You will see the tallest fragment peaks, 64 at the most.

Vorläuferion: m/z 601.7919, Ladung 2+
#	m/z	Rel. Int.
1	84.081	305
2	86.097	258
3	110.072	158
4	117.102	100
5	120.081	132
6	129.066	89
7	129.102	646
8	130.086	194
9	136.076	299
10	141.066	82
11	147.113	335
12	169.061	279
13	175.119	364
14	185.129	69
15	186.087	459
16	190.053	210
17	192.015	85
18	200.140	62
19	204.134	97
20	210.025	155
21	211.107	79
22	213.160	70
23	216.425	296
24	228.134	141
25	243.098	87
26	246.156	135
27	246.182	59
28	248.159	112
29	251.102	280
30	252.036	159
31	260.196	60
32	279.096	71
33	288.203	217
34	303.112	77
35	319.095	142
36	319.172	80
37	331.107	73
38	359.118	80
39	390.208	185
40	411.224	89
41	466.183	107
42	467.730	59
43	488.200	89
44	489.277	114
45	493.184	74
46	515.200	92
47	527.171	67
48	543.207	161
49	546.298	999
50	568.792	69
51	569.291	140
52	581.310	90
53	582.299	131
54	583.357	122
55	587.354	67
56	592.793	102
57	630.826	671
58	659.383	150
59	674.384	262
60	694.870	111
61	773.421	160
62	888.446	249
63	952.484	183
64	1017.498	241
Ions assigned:
mz,ion
175.119,y1
390.208,y3
489.277,y4
546.298,y5
659.383,y6
773.421,y7
888.446,y8
1017.498,y9
186.087,b2
169.061,b2-NH3
527.171,b5-NH3
359.118,EDN internal
86.097,immonium L/I
Proposed peptide: GQEDNIGVNTR
Probability correct: 0.99
Could also be: -
Share of listed intensity explained: 32%
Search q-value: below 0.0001
Protein match: TRPM8 channel-associated factor 2 (Tcaf2, Q921K8)
Species: Mus musculus
Observed mass: 1201.569 Da

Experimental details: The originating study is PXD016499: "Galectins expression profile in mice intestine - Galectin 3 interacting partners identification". Organism(s): Mus musculus. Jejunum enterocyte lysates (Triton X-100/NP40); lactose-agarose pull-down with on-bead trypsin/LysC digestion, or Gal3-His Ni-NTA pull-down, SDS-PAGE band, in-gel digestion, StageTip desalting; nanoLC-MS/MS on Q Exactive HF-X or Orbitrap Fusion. Sample details: strain: C57BL/6; material: jejunum enterocytes. For digestion, trypsin was used. These are HCD spectra.